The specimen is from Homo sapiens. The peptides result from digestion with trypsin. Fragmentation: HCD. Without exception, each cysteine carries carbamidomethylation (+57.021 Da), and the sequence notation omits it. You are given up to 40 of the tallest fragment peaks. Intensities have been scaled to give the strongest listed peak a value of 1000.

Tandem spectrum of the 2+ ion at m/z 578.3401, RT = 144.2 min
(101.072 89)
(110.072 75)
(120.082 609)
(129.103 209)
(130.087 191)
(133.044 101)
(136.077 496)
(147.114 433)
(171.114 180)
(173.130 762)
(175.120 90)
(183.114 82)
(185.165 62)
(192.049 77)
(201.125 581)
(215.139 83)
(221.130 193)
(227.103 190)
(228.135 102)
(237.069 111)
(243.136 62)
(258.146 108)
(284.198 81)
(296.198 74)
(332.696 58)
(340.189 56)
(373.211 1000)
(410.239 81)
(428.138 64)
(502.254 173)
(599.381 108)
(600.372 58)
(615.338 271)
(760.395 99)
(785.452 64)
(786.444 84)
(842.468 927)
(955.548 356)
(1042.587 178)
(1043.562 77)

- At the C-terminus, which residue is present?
  Lysine (K).

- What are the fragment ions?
  - 147.114: y1 +K
- 373.211: y3 +PE
- 502.254: y4 +Q(+0.98)
- 615.338: y5 +L
- 785.452: y7 +GL
- 842.468: y8 +G
- 955.548: y9 +L
- 1042.587: y10 +S
- 201.125: b2 +LS
- 129.103: y1-H2O
- 130.087: y1-NH3
- 258.146: y2-H2O
- 183.114: b2-H2O
- 296.198: b3-H2O
- 410.239: b5-H2O
- 173.130: a2
- 171.114: int. LG
- 215.139: int. LQ(+0.98)-CO
- 227.103: int. Q(+0.98)P
- 228.135: int. LGG
- 243.136: int. LQ(+0.98)
- 284.198: int. GLL
- 340.189: int. LQ(+0.98)P

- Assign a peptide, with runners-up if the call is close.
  {"LSLGGLLQ(+0.98)PEK": 0.99}

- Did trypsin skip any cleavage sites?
  No missed cleavages.